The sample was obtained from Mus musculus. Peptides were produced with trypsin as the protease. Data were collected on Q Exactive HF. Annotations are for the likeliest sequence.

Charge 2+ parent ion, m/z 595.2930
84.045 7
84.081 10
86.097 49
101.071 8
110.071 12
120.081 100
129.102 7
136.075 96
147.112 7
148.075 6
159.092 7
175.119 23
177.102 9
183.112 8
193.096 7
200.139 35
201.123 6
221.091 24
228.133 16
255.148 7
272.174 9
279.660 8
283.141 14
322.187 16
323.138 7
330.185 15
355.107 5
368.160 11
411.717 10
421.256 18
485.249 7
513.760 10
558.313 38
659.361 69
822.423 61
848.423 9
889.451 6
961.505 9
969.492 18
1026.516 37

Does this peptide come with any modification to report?
No reportable modification.

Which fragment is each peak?
110.071: imm. H
120.081: imm. F
136.075: imm. Y
175.119: y1
193.096: a2
221.091: b2
279.660: y4(2+)
322.187: y2
330.185: y5(2+)
368.160: b3
411.717: y6(2+)
421.256: y3
485.249: y7(2+)
513.760: y8(2+)
558.313: y4
659.361: y5
822.423: y6
969.492: y7
1026.516: y8

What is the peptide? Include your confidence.
YGFYTHVFR
Assignment confidence: very strong, 99%

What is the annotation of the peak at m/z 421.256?
The peak at m/z 421.256 comes from y3, that is, the last 3 residues (VFR), charge 1+.